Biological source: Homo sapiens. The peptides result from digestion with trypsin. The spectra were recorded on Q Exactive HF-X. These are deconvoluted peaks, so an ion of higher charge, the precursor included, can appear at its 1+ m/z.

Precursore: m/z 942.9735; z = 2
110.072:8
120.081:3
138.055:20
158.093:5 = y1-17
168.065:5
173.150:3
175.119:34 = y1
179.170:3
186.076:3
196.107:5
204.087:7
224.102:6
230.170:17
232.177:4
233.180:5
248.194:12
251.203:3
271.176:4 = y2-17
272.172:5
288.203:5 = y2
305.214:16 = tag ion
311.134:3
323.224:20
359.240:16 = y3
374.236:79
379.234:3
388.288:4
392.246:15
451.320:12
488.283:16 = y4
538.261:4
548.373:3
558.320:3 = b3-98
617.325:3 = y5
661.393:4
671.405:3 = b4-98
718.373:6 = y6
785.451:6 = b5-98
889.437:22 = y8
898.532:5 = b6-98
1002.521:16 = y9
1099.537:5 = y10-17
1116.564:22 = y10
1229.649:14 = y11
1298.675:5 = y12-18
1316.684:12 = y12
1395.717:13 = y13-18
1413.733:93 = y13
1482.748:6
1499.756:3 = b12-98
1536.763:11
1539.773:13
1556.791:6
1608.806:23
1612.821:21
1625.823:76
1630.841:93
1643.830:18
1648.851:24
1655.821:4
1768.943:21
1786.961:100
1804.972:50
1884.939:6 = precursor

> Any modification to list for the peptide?
Yes. Mods: a TMTpro tag on the N-terminus and phosphorylation on S1.

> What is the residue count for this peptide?
14 residues long.

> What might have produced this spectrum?
(+304.21)-S(+79.97)PSLNLGNTEEAIR
Assignment confidence: very strong, 98%

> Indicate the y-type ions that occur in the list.
y1, y2, y3, y4, y5, y6, y8, y9, y10, y11, y12 and y13.

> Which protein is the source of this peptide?
Caveolae-associated protein 2 (CAVIN2, O95810), residues 35 to 48.